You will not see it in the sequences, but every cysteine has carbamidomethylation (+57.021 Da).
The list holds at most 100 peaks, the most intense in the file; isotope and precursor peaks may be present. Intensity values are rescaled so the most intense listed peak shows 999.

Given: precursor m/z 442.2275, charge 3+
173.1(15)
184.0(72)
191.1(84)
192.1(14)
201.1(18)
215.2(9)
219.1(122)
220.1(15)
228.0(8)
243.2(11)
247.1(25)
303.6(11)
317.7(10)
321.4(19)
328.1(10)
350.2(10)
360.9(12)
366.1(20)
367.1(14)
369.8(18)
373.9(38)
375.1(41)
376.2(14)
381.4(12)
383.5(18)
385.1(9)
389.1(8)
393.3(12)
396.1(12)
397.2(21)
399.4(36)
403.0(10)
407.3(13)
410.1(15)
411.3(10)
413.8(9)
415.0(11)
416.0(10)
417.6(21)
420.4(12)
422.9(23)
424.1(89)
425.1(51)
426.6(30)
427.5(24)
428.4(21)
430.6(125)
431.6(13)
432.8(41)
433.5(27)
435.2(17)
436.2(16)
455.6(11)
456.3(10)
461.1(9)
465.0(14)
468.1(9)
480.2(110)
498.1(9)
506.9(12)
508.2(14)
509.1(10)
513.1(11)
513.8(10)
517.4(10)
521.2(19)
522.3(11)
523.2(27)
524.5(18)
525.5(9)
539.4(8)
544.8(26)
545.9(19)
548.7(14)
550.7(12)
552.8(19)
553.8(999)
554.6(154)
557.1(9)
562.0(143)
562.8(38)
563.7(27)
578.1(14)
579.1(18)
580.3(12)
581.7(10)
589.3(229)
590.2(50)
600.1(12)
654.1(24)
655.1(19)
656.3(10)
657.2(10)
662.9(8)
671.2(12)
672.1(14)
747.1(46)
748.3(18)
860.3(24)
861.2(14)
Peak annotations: y7 = 860.3; y7^2 = 430.6; y8^2 = 480.2; y9^2 = 553.8; y10^2 = 589.3; b2 = 219.1; y9-18^2 = 544.8; a2 = 191.1; y7 isotope = 861.2
Potential peptides:
1. FAFVLFDNHSK (0.99)
Mods: none; Chemical formula: C64H89N15O16; Precursor mass error: -0.4 ppm; Intensity explained: 47%; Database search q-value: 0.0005; Protein's organism: Ceratopteris richardii

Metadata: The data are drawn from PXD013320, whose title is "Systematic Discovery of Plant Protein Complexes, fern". The analysed material came from Ceratopteris richardii. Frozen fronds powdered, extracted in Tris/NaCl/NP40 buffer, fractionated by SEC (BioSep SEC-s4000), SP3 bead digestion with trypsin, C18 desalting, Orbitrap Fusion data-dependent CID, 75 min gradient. Recorded for this sample: run type: fraction series; material: frond extract; extract: native extract, size exclusion chromatography. Proteins were proteolysed with trypsin. Spectra from Orbitrap Fusion. MS2 resolution: low (0.5 m/z tolerance).